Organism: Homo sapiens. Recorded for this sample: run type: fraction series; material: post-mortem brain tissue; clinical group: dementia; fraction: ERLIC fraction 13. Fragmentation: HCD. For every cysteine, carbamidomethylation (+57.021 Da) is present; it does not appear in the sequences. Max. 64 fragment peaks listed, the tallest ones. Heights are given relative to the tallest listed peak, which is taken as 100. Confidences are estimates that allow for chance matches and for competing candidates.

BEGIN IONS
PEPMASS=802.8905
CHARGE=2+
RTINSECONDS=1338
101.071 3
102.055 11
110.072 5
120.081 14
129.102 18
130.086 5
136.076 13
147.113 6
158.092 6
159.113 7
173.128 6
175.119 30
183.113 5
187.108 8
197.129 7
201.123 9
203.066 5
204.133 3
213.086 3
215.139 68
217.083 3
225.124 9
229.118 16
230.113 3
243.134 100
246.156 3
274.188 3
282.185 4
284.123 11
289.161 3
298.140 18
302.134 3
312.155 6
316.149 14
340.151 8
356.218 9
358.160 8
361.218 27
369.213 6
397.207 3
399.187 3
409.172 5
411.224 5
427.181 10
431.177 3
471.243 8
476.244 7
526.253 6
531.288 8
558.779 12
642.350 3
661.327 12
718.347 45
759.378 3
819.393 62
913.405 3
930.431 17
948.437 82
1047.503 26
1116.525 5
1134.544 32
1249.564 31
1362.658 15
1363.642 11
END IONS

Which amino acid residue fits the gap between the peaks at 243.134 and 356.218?
A gap of 113.084 fits leucine or isoleucine (L/I), residue mass 113.084.

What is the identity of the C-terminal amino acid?
Arginine, symbol R.

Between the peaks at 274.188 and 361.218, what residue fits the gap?
Gap 87.030: serine (S), residue mass 87.032.

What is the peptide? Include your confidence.
LELDSVETGGQDSVR
Probability correct: 99%
Lower-ranked matches: none in contention

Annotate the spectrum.
101.071 -> Q immonium, 102.055 -> E immonium, 158.092 -> y1-NH3, 159.113 -> SV-CO internal, 175.119 -> y1, 187.108 -> SV internal, 201.123 -> LD-CO internal, 203.066 -> DS internal, 215.139 -> a2, 225.124 -> b2-H2O, 229.118 -> LD internal, 243.134 -> b2, 274.188 -> y2, 284.123 -> DSV-H2O internal, 298.140 -> LDS-H2O internal, 302.134 -> DSV internal, 316.149 -> LDS internal, 340.151 -> ELD-H2O internal, 356.218 -> b3, 358.160 -> ELD internal, 361.218 -> y3, 431.177 -> DSVE internal, 471.243 -> b4, 476.244 -> y4, 661.327 -> y6, 718.347 -> y7, 819.393 -> y8, 930.431 -> y9-H2O, 948.437 -> y9, 1047.503 -> y10, 1116.525 -> y11-H2O, 1134.544 -> y11, 1249.564 -> y12, 1362.658 -> y13